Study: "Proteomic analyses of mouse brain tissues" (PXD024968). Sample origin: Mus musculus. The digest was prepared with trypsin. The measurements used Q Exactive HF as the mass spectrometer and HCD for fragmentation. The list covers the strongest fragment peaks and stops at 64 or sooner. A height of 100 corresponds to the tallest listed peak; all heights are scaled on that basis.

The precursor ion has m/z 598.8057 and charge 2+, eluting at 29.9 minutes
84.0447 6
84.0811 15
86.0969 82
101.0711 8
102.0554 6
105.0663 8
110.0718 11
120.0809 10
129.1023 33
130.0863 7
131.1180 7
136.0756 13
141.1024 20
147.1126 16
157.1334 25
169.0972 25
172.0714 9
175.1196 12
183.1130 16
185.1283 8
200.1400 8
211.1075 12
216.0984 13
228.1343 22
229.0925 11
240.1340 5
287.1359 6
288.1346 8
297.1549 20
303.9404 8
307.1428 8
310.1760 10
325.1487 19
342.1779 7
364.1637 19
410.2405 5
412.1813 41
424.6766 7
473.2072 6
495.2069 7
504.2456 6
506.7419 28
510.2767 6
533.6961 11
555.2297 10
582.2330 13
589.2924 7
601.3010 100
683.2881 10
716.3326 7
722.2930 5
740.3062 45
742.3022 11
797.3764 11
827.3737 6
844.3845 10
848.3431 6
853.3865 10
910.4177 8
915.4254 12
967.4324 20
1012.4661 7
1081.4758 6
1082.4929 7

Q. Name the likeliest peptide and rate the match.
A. ALPAQDPPMEK (prob. 0.90)

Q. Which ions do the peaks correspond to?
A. y1 = 147.1126, y4 = 504.2456, y5 = 601.3010, y6 = 716.3326, y7 = 844.3845, y8 = 915.4254, y9 = 1012.4661, y9++ = 506.7419, b2 = 185.1283, y1-H2O = 129.1023, y1-NH3 = 130.0863, a2 = 157.1334, internal-PAQ = 297.1549, internal-LPAQ = 410.2405, internal-PAQD = 412.1813, imm E-H2O = 84.0447, imm K-NH3 = 84.0811, imm L/I = 86.0969, imm Q = 101.0711, imm E = 102.0554
Likely interfering peptide: LNGGLGTSMGC[Carbamidomethyl]K (2+, m/z 597.78): b2 = 228.1343, y2 = 307.1428, b4 = 342.1779, y3 = 364.1637, y4 = 495.2069, y5 = 582.2330, y6 = 683.2881, y7 = 740.3062, y8 = 853.3865, y9 = 910.4177, y10 = 967.4324, y11 = 1081.4758